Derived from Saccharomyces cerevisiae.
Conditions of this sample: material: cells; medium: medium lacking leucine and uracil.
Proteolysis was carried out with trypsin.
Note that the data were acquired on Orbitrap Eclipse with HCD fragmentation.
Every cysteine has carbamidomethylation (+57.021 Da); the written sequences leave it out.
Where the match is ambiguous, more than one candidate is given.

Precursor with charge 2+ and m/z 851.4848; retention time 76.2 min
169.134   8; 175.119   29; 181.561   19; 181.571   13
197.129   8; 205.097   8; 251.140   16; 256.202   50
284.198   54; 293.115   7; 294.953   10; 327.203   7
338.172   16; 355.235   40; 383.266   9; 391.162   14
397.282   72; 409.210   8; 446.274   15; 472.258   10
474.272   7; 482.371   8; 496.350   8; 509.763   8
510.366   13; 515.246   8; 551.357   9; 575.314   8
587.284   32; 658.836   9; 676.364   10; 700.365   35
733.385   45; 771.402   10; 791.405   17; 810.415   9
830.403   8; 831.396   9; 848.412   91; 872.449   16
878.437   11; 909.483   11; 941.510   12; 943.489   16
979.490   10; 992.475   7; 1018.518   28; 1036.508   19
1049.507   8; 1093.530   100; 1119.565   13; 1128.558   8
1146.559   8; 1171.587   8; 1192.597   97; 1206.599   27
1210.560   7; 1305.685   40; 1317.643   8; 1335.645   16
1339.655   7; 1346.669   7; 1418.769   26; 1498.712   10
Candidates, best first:
  K[Acetyl]LLIVGGTSPSGLFDR (confident)
Mods: acetylation on K1; Monoisotopic mass: 1700.9461 Da; Mass error: +5.2 ppm; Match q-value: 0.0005; Source protein: tRNA wybutosine-synthesizing protein 4 (PPM2, Q08282); Position in protein: 609-624; Taxon: Saccharomyces cerevisiae; Order taken from the database: K1-L2, P10-D15
Matched peaks:
* 175.119 = y1
* 791.405 = y7
* 878.437 = y8
* 979.490 = y9
* 1036.508 = y10
* 1093.530 = y11
* 1192.597 = y12
* 1305.685 = y13
* 1418.769 = y14
* 284.198 = b2
* 397.282 = b3
* 510.366 = b4
* 256.202 = a2
* 482.371 = a4
* 327.203 = IVGG internal
* 383.266 = LIVG internal